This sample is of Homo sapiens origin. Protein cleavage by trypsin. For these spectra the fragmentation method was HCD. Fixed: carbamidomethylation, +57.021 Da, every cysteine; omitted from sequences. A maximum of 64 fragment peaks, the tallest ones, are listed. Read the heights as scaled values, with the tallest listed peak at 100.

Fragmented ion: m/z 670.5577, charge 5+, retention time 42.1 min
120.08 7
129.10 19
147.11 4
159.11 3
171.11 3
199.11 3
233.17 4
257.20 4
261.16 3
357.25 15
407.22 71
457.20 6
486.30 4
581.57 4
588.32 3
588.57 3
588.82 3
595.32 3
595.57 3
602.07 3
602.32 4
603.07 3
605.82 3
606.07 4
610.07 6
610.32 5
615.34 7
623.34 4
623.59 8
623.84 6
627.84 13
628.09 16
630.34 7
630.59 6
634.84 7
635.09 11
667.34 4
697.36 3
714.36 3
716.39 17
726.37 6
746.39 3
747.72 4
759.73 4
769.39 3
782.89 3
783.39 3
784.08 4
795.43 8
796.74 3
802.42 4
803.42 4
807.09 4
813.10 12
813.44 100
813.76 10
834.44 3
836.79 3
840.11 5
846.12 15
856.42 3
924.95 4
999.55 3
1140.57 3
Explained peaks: 147.11 is y1 +K | 357.25 is y3 +PL | 486.30 is y4 +E | 615.34 is y5 +E | 716.39 is y6 +T | 813.44 is y7 +P | 407.22 is y7++ | 257.20 is b2 +KK | 129.10 is b2++ | 714.36 is b13++ | 782.89 is b14++ +H | 856.42 is b15++ +F | 924.95 is b16++ +H | 697.36 is b18+++ +KL | 746.39 is b19+++ +F | 784.08 is b20+++ +L | 846.12 is b22+++ +SV | 795.43 is y7-H2O | 171.11 is internal PT-CO | 199.11 is internal PT | 233.17 is internal LF-CO | 261.16 is internal LF | 457.20 is internal PTEE | 667.34 is internal PTEEPL | 120.08 is imm F | 783.39 is b14++ 13C
What it could be: {"KKSSSSSQYKANMHFHKLFLSVPTEEPLK": "99%"}
Molecular formula: C151H238N40O44S
Theoretical neutral mass: 3347.7336 Da
Error: +5.5 ppm
Matched intensity: 62%
Protein: GRAM domain-containing protein 2B (GRAMD2B, Q96HH9)
Neutral mass: 3347.752 Da